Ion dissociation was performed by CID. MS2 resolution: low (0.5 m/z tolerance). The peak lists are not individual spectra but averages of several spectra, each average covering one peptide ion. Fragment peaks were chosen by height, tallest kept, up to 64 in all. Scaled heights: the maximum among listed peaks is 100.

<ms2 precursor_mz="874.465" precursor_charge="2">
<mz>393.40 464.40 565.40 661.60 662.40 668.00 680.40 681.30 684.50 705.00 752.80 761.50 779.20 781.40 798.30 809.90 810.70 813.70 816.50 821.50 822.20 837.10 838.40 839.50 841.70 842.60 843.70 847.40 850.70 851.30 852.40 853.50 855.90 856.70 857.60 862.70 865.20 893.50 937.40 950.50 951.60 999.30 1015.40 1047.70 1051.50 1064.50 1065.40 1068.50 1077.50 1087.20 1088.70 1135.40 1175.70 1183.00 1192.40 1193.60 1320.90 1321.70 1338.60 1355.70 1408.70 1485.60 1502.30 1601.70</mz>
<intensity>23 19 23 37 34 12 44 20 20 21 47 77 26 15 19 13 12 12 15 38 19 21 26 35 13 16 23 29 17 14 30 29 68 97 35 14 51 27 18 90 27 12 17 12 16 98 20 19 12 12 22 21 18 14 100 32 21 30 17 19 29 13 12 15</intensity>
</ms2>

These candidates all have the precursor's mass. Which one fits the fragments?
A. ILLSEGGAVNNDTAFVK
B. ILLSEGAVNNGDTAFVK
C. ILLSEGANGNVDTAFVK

The answer is C, ILLSEGANGNVDTAFVK. Number of matched b and y ions: 15 for A, 18 for B and 22 for C.

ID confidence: 99%
Peak identities: 1064.50 -> y10, 950.50 -> y9, 761.50 -> y15^2+, 865.20 -> parent-H2O^2+, 680.40 -> y6, 661.60 -> y13^2+, 1321.70 -> y13, 1408.70 -> y14, 893.50 -> y8, 951.60 -> y9 13C, 838.40 -> b9-NH3, 393.40 -> y3, 565.40 -> y5, 705.00 -> y14^2+, 684.50 -> b7, 1065.40 -> y10 13C, 681.30 -> y6 13C, 464.40 -> y4, 1068.50 -> b11, 1355.70 -> b14, 1338.60 -> b14-NH3, 1051.50 -> b11-NH3, 1601.70 -> b16, 781.40 -> b8-NH3